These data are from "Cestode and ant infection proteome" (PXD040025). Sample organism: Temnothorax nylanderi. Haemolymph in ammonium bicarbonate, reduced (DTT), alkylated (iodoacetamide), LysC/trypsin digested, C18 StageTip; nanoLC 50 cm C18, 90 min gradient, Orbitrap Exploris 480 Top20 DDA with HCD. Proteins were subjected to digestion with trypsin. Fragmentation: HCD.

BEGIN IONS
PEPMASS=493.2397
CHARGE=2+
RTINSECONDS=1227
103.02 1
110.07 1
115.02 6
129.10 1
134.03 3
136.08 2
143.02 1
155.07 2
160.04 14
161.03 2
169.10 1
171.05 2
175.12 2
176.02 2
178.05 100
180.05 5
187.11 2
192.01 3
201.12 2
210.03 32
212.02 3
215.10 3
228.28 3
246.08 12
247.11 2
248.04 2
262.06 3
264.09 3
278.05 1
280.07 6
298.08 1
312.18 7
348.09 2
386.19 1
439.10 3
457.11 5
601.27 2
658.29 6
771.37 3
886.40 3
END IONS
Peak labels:
y1: 175.12
y2: 312.18
y5: 601.27
y6: 658.29
y7: 771.37
y7²⁺: 386.19
y8: 886.40
b2: 215.10
a2: 187.11
Imm-H: 110.07
Plausible peptides: {"VDLGSSDHR": "strong"}
PTMs: none
Formula: C39H64N14O16
Explained intensity: 12%
Bond coverage: 6 of 8
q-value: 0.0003
Observed mass: 984.465 Da
Stretches of unproven order: S5-D7